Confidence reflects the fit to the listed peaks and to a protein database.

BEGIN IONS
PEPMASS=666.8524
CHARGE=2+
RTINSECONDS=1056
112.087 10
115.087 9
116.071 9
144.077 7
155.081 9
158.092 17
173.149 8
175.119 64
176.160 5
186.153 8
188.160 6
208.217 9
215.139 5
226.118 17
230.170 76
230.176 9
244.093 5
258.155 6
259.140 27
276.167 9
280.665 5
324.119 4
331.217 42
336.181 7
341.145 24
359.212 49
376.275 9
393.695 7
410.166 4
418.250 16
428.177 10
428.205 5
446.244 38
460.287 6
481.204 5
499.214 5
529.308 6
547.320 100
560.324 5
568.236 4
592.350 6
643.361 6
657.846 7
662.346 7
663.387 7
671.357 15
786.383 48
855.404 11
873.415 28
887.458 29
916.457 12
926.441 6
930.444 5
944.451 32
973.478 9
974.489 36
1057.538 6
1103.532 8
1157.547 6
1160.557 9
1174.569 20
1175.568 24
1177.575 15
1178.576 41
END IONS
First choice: [TMT6plex]-ESPQDSAITR
Conf.: firm
PTMs: a TMT 6/10/11-plex tag on the N-terminus | Formula: C52[13C]4H94N15[15N]O21 | Error: +1.4 ppm | Bonds covered: 8 of 9 | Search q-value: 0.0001 | Protein match: Rab GTPase-activating protein 1 (RABGAP1, Q9Y3P9) | Residues: 599-608 | Order not fixed by the main ion series: P3-Q4
Peak identities: 112.087 (immonium R-NH3), 158.092 (y1-NH3), 175.119 (y1), 215.139 (IT internal), 226.118 (PQ internal), 230.170 (cleaved tag), 244.093 (QD internal), 258.155 (y2-H2O), 259.140 (y2-NH3), 276.167 (y2), 331.217 (a1), 341.145 (PQD internal), 359.212 (b1), 418.250 (a2), 428.177 (SPQD internal), 446.244 (b2), 460.287 (y4), 499.214 (PQDSA internal), 529.308 (y5-H2O), 547.320 (y5), 643.361 (a4), 657.846 (precursor-H2O²⁺), 662.346 (y6), 671.357 (b4), 786.383 (b5), 855.404 (b6-H2O), 873.415 (b6), 887.458 (y8), 916.457 (a7), 926.441 (b7-H2O), 944.451 (b7), 974.489 (y9), 1057.538 (b8)

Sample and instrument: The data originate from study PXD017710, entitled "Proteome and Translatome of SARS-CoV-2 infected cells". Organism: Homo sapiens. Experimental condition: run type: fraction series; material: cells; fraction: 1. Cleaved with trypsin. Setup: Q Exactive HF, HCD.